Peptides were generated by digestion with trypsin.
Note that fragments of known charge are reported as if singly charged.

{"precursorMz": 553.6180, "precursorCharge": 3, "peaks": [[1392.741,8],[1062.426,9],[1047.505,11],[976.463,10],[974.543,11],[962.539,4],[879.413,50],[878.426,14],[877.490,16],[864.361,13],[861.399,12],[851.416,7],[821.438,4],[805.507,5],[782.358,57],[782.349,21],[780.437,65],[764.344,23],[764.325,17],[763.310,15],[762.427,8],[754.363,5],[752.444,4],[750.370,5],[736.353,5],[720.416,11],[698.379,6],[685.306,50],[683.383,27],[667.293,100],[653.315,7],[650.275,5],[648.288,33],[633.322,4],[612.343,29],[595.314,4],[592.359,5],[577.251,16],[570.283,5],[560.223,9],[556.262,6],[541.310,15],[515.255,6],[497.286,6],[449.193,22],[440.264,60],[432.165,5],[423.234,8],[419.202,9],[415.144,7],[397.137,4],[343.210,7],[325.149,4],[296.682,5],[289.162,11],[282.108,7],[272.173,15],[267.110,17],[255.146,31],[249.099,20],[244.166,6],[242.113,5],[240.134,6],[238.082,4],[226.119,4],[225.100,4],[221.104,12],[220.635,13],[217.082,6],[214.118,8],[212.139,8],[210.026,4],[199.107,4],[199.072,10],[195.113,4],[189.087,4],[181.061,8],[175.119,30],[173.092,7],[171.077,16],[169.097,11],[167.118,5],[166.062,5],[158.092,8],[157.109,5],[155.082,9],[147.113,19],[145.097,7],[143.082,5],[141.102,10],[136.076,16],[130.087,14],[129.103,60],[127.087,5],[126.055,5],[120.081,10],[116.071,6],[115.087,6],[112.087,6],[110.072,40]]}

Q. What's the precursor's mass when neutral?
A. Neutral mass: 1657.832 Da; formula: (m/z − 1.00728) × 3.

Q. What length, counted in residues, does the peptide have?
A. 15 amino acid residues.

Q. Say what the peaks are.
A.
- b5-H2O, 667.293
- y8, 780.437
- y4, 440.264
- b6, 782.358
- b7, 879.413
- b5, 685.306
- imm H, 110.072
- y2-NH3, 255.146
- y1, 175.119
- y6, 612.343
- y7, 683.383
- b6-H2O, 764.344
- b2-H2O, 249.099
- b2, 267.110
- y9, 877.490
- y2, 272.173
- y5, 541.310
- y4 2+, 220.635
- b7-H2O, 861.399
- int. PA, 169.097
- y10, 974.543
- b9, 1047.505
- imm F, 120.081
- b8, 976.463
- int. PA-CO, 141.102
- int. FRD, 419.202
- int. AT-H2O, 155.082
- y13, 1392.741
- y1-NH3, 158.092
- y8-H2O, 762.427
- y4-NH3, 423.234
- int. AT-CO, 145.097
- a7, 851.416
- int. AT, 173.092
- y3, 343.210
- int. PAA, 240.134
- imm R-NH3, 112.087
- int. AA-CO, 115.087
- int. HFRD, 556.262
- int. PP-CO, 167.118
- a6, 754.363
- b4, 570.283
- int. AA, 143.082
- y1-H2O, 157.109
- int. TP, 199.107
- int. PP, 195.113

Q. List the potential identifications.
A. EHFRDPPPAATPAPR, probability 0.99

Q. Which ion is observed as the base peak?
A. At m/z 667.293 the ion is b5-H2O, which denotes the first 5 residues (EHFRD), charge 1+ after loss of water.

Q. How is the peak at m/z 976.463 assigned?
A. Ion: b8. m/z: 976.463. Corresponds to the first 8 residues (EHFRDPPP), charge 1+.